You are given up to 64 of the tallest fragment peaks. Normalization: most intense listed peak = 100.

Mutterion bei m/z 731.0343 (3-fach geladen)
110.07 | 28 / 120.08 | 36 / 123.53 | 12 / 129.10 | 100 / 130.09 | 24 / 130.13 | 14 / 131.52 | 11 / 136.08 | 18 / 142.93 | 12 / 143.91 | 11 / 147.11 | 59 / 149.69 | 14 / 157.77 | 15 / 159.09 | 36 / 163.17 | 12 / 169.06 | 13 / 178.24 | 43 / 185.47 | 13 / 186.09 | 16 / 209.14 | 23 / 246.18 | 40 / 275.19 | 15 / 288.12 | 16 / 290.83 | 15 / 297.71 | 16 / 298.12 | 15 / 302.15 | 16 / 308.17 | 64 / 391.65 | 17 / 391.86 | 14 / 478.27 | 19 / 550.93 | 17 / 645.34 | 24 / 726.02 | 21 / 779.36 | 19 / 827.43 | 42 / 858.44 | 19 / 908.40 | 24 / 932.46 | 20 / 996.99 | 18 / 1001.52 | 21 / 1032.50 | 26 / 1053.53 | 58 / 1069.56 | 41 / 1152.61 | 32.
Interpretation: KAEGTYEETLNKSEAFFVK (90%)
Matched intensity: 38%
Backbone bonds with an ion: 7 of 18
Measured neutral mass: 2190.081 Da
Peak assignments:
120.08: imm F
129.10: y1-H2O
130.09: y1-NH3
136.08: imm Y
147.11: y1
246.18: y2
288.12: int EGT
478.27: y8++
779.36: b7
827.43: y7
908.40: b8
1069.56: y9

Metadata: Sample origin: Prevotella intermedia ATCC 25611 = DSM 20706. Recorded for this sample: strain: ATCC 25611; medium: brain-heart infusion and tryptic soy broth with hemin, vitamin K and cysteine; time: 24 h growth. The proteins had been digested by trypsin. The peptides were measured on Orbitrap Fusion Lumos.